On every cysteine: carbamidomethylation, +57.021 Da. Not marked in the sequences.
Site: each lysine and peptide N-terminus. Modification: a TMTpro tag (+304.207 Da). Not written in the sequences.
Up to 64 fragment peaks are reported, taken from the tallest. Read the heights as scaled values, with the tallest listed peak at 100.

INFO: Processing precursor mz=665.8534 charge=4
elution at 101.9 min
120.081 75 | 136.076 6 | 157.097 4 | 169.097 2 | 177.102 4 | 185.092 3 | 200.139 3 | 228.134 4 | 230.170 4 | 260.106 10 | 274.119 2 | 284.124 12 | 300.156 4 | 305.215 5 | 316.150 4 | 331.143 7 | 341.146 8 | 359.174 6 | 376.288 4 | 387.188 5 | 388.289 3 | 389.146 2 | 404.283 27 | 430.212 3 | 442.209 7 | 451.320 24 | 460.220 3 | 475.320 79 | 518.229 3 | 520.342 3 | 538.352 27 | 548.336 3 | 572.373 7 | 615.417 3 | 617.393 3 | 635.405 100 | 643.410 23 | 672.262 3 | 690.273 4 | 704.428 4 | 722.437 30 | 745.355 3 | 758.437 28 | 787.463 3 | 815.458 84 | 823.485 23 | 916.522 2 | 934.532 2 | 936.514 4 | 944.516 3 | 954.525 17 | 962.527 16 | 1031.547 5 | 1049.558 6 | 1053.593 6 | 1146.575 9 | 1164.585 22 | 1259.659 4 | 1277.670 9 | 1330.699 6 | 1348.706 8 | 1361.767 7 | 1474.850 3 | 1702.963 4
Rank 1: VAPADGFSDLAMQVMTSPSK
Confidence in the match: very high
Modifications: only the fixed ones
Theoretical neutral mass: 2659.3847 Da
Precursor error: -0.1 ppm
Bonds covered: 18 of 19
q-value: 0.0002
Protein: Golgi apparatus protein 1 (Glg1, Q62638)
Species: Rattus norvegicus
Precursor neutral mass: 2659.384 Da
Stretches of unproven order: M12-Q13
Peak identities: 635.405 -> y3, 815.458 -> b6, 475.320 -> b2, 120.081 -> imm. F, 722.437 -> y4, 758.437 -> b5, 538.352 -> y2, 404.283 -> b1, 451.320 -> y1, 643.410 -> b4, 823.485 -> y5, 1164.585 -> b9, 954.525 -> y6, 962.527 -> b7, 284.124 -> internal PAD, 260.106 -> internal MQ, 1146.575 -> b9-18, 1277.670 -> b10, 341.146 -> internal PADG, 1348.706 -> b11, 331.143 -> internal AMQ, 572.373 -> b3, 1053.593 -> y7, 1330.699 -> b11-18, 1049.558 -> b8, 359.174 -> internal MQV, 305.215 -> cleaved tag, 387.188 -> internal SDLA, 1031.547 -> b8-18, 316.150 -> internal SDL, 1259.659 -> b10-18, 376.288 -> a1, 157.097 -> internal SP-28, 228.134 -> internal QV, 300.156 -> internal DLA, 936.514 -> y6-18, 704.428 -> y4-18, 787.463 -> a6, 430.212 -> internal AMQV, 185.092 -> internal SP, 520.342 -> y2-18, 615.417 -> a4, 617.393 -> y3-18, 460.220 -> internal QVMT, 200.139 -> internal QV-28, 944.516 -> b7-18, 169.097 -> internal AP, 934.532 -> a7

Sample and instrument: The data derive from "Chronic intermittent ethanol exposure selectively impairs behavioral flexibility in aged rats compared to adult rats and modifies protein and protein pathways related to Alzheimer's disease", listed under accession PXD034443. The sample was taken from Rattus norvegicus. The sample: material: hippocampus; time: young adult (8 weeks old at start); tmt mix: ethanol gavage and water gavage rats; fraction: 9. Digestion was done with trypsin. Recorded on Q Exactive HF.